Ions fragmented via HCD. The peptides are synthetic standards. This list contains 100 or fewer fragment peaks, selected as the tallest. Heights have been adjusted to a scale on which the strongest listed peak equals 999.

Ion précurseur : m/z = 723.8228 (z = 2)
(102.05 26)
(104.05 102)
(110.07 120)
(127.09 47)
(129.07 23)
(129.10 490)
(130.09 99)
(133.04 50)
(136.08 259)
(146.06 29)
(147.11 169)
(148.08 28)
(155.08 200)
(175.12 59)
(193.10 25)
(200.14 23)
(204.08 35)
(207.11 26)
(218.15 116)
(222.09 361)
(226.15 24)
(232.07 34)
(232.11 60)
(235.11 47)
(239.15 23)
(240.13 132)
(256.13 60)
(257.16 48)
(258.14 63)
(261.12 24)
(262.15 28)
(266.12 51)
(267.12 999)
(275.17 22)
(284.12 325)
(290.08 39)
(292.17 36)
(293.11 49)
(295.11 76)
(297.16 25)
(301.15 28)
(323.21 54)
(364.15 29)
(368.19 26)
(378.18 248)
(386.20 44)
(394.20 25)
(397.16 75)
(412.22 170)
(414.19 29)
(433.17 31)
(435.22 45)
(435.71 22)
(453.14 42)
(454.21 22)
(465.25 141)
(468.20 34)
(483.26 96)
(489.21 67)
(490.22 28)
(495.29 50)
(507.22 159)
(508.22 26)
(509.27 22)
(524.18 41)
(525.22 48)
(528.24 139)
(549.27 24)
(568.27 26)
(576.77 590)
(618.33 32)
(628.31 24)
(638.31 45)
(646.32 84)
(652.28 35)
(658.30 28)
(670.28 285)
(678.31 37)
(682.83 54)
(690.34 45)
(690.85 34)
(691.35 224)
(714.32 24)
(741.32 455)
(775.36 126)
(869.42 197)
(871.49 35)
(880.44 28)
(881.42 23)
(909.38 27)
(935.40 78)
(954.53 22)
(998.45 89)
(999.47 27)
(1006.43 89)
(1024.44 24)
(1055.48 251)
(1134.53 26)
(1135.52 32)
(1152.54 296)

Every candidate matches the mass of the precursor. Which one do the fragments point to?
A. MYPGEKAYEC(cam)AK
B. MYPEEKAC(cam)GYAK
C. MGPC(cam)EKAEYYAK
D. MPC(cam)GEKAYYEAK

Answer: A, MYPGEKAYEC(cam)AK. Ion types: b and y; matched: 14 for A, 8 for B, 3 for C and 3 for D.

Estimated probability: 99%
Peak labels: 267.12 (a2), 576.77 (y10++), 129.10 (y1-H2O), 741.32 (y6), 284.12 (int(PGE)), 1152.54 (y10), 670.28 (y5), 136.08 (imm Y), 1055.48 (y9), 378.18 (y3), 155.08 (int(PG)), 869.42 (y7), 412.22 (int(PGEK)), 147.11 (y1), 507.22 (y4), 528.24 (y9++), 240.13 (int(EK-H2O)), 218.15 (y2), 104.05 (imm M), 130.09 (y1-NH3), 483.26 (int(PGEKA)), 646.32 (int(PGEKAY)), 295.11 (b2), 489.21 (y4-H2O), 258.14 (int(EK)), 133.04 (imm C(cam)), 293.11 (int(YE)), 127.09 (int(PG-CO)), 235.11 (int(AY)), 435.22 (y7++), 386.20 (int(GEKA)), 453.14 (int(YEC(cam))), 524.18 (int(AYEC(cam))), 290.08 (int(EC(cam))), 204.08 (int(C(cam)A-CO)), 652.28 (y5-H2O), 232.07 (int(C(cam)A)), 1135.52 (y10-NH3), 364.15 (int(AYE)), 658.30 (y11++), 102.05 (imm E), 1134.53 (y10-H2O), 207.11 (int(AY-CO)), 261.12 (int(YP)), 200.14 (y2-H2O)